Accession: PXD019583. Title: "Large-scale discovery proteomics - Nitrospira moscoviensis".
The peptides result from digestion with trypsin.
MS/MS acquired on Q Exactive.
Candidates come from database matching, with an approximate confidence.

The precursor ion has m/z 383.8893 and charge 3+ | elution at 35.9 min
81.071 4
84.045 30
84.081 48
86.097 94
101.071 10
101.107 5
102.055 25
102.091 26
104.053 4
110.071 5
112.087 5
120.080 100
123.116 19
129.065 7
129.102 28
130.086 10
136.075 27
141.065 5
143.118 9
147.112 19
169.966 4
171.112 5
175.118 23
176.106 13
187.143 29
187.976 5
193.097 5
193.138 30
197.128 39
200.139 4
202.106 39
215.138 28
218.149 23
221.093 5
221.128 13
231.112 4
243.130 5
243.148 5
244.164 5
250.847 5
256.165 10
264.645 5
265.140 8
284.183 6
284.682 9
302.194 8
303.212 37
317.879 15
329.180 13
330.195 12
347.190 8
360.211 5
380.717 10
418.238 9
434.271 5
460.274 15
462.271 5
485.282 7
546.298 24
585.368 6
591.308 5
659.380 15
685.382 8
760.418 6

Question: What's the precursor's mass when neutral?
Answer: Multiplying (m/z − 1.00728) by 3 gives a neutral mass of 1148.646 Da.

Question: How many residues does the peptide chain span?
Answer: A total of 10 residues.

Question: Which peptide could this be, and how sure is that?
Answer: KLGYEVLEAK 0.90

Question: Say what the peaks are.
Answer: {"y1+": 147.112, "y2+": 218.149, "y3+": 347.190, "y4+": 460.274, "b4+": 462.271, "b5+": 591.308, "y1-H2O+": 129.102, "y1-NH3+": 130.086, "y2-H2O+": 200.139, "y3-H2O+": 329.180, "a1+": 101.107, "a4+": 434.271, "E-H2O immonium": 84.045, "K-NH3 immonium": 84.081, "L/I immonium": 86.097, "E immonium": 102.055, "Y immonium": 136.075}

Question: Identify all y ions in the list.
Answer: y1, y2, y3 and y4.

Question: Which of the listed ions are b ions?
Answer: b4 and b5.

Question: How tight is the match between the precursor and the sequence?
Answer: The calculated m/z is 383.8887, so the error is +1.7 ppm.